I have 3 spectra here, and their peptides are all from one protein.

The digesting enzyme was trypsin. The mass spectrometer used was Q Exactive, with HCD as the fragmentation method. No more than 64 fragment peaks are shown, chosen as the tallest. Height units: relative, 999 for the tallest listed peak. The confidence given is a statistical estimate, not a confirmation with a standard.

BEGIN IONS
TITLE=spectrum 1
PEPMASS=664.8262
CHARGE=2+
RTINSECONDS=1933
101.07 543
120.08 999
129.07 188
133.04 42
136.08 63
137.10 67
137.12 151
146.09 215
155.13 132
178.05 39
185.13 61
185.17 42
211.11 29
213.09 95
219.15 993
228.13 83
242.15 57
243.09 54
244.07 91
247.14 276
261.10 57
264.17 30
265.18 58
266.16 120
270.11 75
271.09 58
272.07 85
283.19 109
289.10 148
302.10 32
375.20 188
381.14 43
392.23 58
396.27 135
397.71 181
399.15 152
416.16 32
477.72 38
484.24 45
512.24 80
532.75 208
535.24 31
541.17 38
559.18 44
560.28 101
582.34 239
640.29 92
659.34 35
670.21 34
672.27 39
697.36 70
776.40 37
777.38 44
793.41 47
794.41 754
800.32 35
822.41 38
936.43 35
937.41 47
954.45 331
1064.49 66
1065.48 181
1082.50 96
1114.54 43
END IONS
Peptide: FVQC[+57.0215]PDGELQK[+8.0142]
Est. probability: 99%
Annotation:
imm Q	101.07
imm F	120.08
imm C(cam)	133.04
y(1)-H2O	137.12
y(1)	155.13
internal-PD	213.09
a(2)	219.15
internal-VQ	228.13
internal-LQ	242.15
b(2)	247.14
internal-QC[+57.0215]-CO	261.10
y(2)-H2O	265.18
y(2)-NH3	266.16
internal-PDG	270.11
y(2)	283.19
internal-QC[+57.0215]	289.10
internal-DGE	302.10
b(3)	375.20
y(3)	396.27
y(7)++	397.71
internal-PDGE	399.15
y(8)++	477.72
internal-PDGEL	512.24
y(9)-H2O++	532.75
b(4)	535.24
y(5)	582.34
internal-PDGELQ	640.29
y(6)	697.36
y(7)-H2O	776.40
y(7)-NH3	777.38
y(7)	794.41
y(8)	954.45
y(9)-H2O	1064.49
y(9)-NH3	1065.48
y(9)	1082.50

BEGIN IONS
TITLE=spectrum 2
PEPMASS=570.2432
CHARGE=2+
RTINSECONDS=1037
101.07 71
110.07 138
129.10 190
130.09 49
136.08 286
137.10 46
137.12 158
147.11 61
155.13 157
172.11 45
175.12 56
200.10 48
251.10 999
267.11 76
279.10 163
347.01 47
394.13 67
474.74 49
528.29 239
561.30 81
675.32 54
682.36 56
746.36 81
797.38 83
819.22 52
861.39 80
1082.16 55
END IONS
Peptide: DYDAM[+15.9949]GSQTK[+8.0142]
Est. probability: 99%
Annotation:
imm Q	101.07
imm Y	136.08
y(1)-H2O	137.12
y(1)	155.13
a(2)	251.10
b(2)	279.10
b(3)	394.13
y(5)	528.29
y(6)	675.32
y(7)-CH4SO	682.36
y(7)	746.36
y(8)	861.39

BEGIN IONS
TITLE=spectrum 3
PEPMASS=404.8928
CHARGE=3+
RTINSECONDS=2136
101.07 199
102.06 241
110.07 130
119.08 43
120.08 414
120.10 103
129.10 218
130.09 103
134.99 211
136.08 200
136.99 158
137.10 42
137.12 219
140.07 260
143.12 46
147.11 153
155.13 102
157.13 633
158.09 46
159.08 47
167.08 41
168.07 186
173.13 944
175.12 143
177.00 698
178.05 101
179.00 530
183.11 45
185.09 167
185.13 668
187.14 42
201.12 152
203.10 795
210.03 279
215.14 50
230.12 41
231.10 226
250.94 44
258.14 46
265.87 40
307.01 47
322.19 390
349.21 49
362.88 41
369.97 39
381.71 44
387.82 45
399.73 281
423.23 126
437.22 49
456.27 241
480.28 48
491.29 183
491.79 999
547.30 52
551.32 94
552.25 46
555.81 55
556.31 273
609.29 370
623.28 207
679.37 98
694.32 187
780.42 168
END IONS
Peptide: TEALTQAFR[+10.0083]R[+10.0083]
Est. probability: 99%
Annotation:
imm Q	101.07
imm E	102.06
imm F	120.08
y(1)	185.13
a(2)	203.10
b(2)	231.10
y(5)++	349.21
y(6)++	399.73
y(7)++	456.27
y(8)++	491.79
y(9)-H2O++	547.30
y(9)++	556.31

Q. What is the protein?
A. RuvB-like 2 (RUVBL2, Q9Y230, Homo sapiens).

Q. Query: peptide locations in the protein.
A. TEALTQAFRR (116-125), DYDAMGSQTK (214-223), FVQCPDGELQK (224-234).

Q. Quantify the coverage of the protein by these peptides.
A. 7% of the sequence (31 out of 463 residues).